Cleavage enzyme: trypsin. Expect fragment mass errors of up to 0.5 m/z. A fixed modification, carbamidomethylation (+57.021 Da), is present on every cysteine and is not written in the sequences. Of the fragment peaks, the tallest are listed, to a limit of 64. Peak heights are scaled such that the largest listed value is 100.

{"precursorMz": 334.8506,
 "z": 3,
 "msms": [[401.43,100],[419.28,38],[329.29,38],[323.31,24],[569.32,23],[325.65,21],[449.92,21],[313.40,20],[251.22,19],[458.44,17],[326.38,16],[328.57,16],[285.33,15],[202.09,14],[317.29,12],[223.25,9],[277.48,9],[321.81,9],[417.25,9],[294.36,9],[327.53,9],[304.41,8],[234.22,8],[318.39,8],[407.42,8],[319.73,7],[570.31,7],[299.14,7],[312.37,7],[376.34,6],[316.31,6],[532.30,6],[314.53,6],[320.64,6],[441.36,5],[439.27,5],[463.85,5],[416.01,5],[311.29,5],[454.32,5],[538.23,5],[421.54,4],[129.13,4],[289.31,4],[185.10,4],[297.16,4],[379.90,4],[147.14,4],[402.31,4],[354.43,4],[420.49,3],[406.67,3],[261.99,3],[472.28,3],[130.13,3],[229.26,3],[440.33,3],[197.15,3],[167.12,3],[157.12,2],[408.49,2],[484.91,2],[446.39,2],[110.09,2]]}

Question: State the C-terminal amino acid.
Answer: The residue is lysine (K).

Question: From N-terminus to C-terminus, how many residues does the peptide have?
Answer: It has 9 residues.

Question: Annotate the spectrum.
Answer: H immonium (110.09) | y1 (147.14) | b2 (202.09) | y2 (234.22) | precursor-H2O+++ (329.29) | y7++ (401.43) | y4 (446.39) | y8++ (458.44)

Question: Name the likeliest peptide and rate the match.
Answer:
  SNFHAIVSK - very high

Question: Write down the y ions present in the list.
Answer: y1, y2, y4, y7 and y8.

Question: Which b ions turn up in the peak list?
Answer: b2.

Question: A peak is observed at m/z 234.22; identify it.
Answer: The signal at m/z 234.22 corresponds to y2, namely the last 2 residues (SK), charge 1+.

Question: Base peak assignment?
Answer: The peak at m/z 401.43 belongs to y7++, i.e. the last 7 residues (FHAIVSK), charge 2+.